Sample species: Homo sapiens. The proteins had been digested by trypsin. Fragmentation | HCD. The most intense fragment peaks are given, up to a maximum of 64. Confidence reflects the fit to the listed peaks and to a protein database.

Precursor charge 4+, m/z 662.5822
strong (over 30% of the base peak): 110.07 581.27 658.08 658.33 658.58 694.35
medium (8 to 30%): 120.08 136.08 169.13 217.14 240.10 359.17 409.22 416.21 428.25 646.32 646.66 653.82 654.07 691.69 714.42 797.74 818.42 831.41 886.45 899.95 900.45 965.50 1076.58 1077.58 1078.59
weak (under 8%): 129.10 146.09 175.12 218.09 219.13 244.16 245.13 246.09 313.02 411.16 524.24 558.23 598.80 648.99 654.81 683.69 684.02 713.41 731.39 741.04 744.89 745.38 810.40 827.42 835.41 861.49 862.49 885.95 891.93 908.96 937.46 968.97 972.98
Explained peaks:
110.07 imm. H
120.08 imm. F
136.08 imm. Y
175.12 y1
240.10 b2-NH3
409.22 y3
411.16 b4-NH3
416.21 y7^2
524.24 y4
558.23 b5-NH3
581.27 y5
648.99 y17^3
654.81 y11-NH3^2
658.08 prec-H2O^4
658.33 prec-NH3^4
658.58 prec-NH3^4 iso1
691.69 y18^3
694.35 y6
744.89 b14-H2O^2
745.38 b14-NH3^2
797.74 y21^3
818.42 b15-H2O^2
827.42 b15^2
831.41 y7
899.95 b16-H2O^2
900.45 b16-NH3^2
908.96 b16^2
968.97 b17-NH3^2
972.98 y17^2
Proposed sequence: QQGNFKATYRAGIAFYHLGDYAR
P(correct): 0.99
Theoretical neutral mass: 2646.3092 Da
Mass error: -3.6 ppm
Intensity explained: 72%
Backbone bonds with an ion: 10 of 22
From protein: Tetratricopeptide repeat protein 9B (TTC9B, Q8N6N2)
Position in protein: 167-189
Species: Homo sapiens
Stretches of unproven order: G3-F5, A7-F15, Y21-A22